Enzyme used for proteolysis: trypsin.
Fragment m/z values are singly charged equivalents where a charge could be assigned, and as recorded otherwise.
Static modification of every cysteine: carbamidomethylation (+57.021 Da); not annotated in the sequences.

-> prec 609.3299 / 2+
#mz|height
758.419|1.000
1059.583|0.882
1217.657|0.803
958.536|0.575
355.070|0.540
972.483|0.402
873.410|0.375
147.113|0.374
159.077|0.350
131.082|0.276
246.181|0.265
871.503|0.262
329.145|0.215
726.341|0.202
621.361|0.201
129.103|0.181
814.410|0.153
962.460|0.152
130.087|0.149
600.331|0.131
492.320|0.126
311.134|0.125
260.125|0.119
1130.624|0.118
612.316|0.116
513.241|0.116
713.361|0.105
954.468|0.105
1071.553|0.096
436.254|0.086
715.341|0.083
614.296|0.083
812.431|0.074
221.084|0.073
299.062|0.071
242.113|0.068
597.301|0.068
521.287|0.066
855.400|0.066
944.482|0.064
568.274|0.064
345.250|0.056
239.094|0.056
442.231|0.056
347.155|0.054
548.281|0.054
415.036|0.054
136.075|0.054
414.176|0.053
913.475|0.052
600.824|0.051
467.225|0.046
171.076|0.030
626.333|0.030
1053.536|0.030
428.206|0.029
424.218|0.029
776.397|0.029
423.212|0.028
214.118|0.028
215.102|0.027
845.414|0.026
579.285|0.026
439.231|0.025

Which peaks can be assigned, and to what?
y1 +K	147.11
y2 +V	246.18
y3 +V	345.25
y4 +F	492.32
y5 +E	621.36
y6 +H	758.42
y7 +I	871.50
y7++	436.25
y8 +S	958.54
y9 +T	1059.58
y10 +A	1130.62
b2 +SA	159.08
b3 +T	260.13
b4 +S	347.16
b6 +IH	597.30
b7 +E	726.34
b8 +F	873.41
b9 +V	972.48
b10 +V	1071.55
y1-H2O	129.10
y1-NH3	130.09
y9-H2O++	521.29
b3-H2O	242.11
b4-H2O	329.15
b5-H2O	442.23
b6-H2O	579.29
b8-H2O	855.40
b8-H2O++	428.21
b9-H2O	954.47
b10-H2O	1053.54
a2	131.08
a8	845.41
a9	944.48
precursor-H2O++	600.33
precursor	1217.66
int(HEF)	414.18
int(TSIH)	439.23
int(SIHE)	467.23

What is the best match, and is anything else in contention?
SATSIHEFVVK
Est. probability: 0.99
Close rivals: n/a

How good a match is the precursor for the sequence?
The theoretical m/z is 609.3299, which gives an error of 0.0 ppm.

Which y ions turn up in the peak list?
y1, y2, y3, y4, y5, y6, y7, y8, y9 and y10.

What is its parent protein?
Glutathione peroxidase (LOC113505219, A0A7E5WTY5, Trichoplusia ni), residues 40 to 50.

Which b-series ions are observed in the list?
b2, b3, b4, b6, b7, b8, b9 and b10.